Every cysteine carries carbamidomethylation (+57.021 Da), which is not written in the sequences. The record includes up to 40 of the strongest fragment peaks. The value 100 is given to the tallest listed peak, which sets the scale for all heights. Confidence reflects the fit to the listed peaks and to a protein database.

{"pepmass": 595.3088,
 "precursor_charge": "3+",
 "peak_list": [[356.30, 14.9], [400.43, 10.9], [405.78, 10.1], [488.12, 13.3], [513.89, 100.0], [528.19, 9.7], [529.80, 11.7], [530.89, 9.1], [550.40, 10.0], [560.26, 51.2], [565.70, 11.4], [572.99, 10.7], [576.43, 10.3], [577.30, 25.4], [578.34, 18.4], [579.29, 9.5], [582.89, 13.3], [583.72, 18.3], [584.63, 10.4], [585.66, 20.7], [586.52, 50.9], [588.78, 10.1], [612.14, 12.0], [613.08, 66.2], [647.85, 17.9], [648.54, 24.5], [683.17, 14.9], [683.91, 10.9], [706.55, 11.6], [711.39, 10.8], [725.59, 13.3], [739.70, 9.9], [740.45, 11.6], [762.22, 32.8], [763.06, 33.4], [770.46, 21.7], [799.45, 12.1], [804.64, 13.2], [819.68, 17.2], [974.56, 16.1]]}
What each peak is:
405.78	b7^2
488.12	y8^2
528.19	b9^2 or y9-18^2
586.52	y10^2
612.14	b5
711.39	b6
763.06	b13^2
819.68	b14^2
974.56	y8
Sequence: HFAQQVVDEEEVLLK - 0.95
Modified residues: none; Monoisotopic mass: 1782.9152 Da; Error: -6.0 ppm; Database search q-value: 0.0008; Precursor neutral mass: 1782.905 Da; Order taken from the database: H1-Q5, D8-L13

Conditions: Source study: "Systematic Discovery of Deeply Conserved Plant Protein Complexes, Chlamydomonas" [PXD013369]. The sample analysed here came from Chlamydomonas reinhardtii. Experimental condition: run type: fraction series; strain: UTEX 2337 (cell wall-less); material: whole cells; extract: nuclear extract (CelLytic PN kit); method: size exclusion fractionation (BioSep-SEC-s4000), Orbitrap Fusion; fraction: 34. The proteins had been digested by trypsin. Fragment tolerance: 0.5 m/z.